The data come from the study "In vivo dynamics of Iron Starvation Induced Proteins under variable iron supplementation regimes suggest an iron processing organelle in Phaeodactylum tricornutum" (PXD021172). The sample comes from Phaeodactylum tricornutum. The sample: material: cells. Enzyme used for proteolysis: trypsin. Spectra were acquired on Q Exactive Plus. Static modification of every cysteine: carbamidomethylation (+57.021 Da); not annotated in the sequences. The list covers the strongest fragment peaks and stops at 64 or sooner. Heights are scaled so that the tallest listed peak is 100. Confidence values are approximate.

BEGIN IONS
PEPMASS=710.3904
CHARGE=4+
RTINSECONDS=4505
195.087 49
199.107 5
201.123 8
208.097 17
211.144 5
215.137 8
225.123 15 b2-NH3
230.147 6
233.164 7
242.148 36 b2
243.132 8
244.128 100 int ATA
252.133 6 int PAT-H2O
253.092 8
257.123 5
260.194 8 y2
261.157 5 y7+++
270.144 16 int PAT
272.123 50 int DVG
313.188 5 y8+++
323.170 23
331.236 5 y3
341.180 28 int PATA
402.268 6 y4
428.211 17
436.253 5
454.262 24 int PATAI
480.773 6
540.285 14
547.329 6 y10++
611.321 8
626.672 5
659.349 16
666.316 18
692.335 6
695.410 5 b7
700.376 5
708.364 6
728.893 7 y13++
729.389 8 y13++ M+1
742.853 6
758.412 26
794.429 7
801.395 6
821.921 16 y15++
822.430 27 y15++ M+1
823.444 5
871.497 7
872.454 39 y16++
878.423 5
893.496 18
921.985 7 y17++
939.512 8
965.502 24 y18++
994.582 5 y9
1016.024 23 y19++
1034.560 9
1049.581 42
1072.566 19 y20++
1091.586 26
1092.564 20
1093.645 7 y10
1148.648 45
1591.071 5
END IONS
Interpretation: LQPATAILTSVTGEFTDVGRHEIAALK 0.99
Mods: none | Theoretical neutral mass: 2837.5287 Da | Share of listed intensity explained: 50% | Backbone bonds with an ion: 15 of 26 | Organism: Phaeodactylum tricornutum | Residues whose order the peaks leave open: L1-Q2, P3-I7, G13-E14, F15-D17, H21-I23, L26-K27